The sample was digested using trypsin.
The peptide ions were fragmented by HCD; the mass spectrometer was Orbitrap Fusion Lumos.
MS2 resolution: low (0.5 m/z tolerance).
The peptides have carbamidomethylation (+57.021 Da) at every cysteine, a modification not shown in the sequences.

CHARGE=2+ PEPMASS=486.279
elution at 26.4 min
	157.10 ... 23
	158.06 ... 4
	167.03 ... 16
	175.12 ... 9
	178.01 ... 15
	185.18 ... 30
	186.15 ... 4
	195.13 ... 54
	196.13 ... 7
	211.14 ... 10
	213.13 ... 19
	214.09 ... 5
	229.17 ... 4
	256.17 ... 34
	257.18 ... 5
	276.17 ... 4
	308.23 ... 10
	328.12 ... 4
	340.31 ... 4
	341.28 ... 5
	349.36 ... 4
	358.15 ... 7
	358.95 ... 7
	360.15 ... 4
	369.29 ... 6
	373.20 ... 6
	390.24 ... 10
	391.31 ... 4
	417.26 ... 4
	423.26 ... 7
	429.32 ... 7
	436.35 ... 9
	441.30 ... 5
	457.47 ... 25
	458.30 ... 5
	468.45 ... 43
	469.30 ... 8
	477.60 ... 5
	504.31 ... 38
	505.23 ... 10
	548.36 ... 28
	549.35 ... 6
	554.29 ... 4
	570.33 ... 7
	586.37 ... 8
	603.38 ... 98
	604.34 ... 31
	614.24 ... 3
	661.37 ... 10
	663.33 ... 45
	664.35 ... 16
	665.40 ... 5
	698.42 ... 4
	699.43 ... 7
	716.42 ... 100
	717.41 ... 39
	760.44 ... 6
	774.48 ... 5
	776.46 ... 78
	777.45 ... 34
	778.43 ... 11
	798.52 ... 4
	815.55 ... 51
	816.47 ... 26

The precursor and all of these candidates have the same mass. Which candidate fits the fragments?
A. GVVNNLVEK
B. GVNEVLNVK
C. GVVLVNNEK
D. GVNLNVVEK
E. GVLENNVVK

Candidate C: GVVLVNNEK. Ion matches (b and y): 7 for A, 4 for B, 12 for C, 4 for D and 3 for E.

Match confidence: very high, 99%
Annotation: [(716.42, "y6"), (603.38, "y5"), (815.55, "y7"), (468.45, "b5"), (717.41, "y6+i"), (504.31, "y4"), (256.17, "b3"), (604.34, "y5+i"), (816.47, "y7+i"), (157.10, "b2"), (505.23, "y4+i"), (390.24, "y3"), (469.30, "b5+i"), (586.37, "y5-NH3"), (699.43, "y6-NH3"), (373.20, "y3-NH3"), (369.29, "b4"), (341.28, "a4"), (276.17, "y2"), (798.52, "y7-NH3"), (698.42, "y6-H2O"), (391.31, "y3+i")]